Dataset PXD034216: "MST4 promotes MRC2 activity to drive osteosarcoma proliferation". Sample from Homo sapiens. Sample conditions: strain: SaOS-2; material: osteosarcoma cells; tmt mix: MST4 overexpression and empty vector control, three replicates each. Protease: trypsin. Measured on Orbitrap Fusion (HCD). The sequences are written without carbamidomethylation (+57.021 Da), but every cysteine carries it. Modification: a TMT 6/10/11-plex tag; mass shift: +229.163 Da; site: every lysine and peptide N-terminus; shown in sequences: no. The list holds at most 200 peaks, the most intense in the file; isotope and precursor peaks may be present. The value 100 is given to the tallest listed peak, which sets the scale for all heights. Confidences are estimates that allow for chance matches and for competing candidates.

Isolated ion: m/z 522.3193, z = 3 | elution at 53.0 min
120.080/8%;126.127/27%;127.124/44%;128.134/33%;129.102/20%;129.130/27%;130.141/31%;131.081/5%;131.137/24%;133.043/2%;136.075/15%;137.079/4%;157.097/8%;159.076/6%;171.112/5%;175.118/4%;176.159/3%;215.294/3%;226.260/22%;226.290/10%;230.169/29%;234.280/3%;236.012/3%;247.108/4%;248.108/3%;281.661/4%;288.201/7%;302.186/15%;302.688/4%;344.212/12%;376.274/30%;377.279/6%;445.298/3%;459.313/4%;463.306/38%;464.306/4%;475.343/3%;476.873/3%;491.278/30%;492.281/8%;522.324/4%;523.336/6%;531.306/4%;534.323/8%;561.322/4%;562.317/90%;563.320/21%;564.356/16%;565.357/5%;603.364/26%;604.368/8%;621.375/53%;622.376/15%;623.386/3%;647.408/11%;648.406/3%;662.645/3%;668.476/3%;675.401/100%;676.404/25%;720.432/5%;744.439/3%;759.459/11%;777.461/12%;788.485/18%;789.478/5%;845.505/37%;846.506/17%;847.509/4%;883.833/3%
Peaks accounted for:
mz,ion
376.274,y1
463.306,y2
564.356,y3
621.375,y4
777.461,y6
344.212,b1
491.278,b2
562.317,b3
675.401,b4
788.485,b5
845.505,b6
445.298,y2-H2O
603.364,y4-H2O
302.186,y4-H2O²⁺
759.459,y6-H2O
534.323,a3
647.408,a4
129.102,internal GV-CO
131.081,internal GT-CO
157.097,internal GV
159.076,internal GT
171.112,internal LG
120.080,immonium F
230.169,whole tag
126.127,reporter ion
127.124,reporter ion
128.134,reporter ion
129.130,reporter ion
130.141,reporter ion
131.137,reporter ion
302.688,y4-H2O²⁺ iso1
377.279,y1 iso1
464.306,y2 iso1
492.281,b2 iso1
563.320,b3 iso1
565.357,y3 iso1
604.368,y4-H2O iso1
622.376,y4 iso1
648.406,a4 iso1
676.404,b4 iso1
846.506,b6 iso1
847.509,b6 iso2
Candidate: NFALLGVGTSK
Match confidence: 99%
Runners-up: none
Mods: only the fixed ones | Theoretical neutral mass: 1563.9390 Da | Precursor error: -1.9 ppm | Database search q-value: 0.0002 | Taxon: Homo sapiens | Observed mass: 1563.936 Da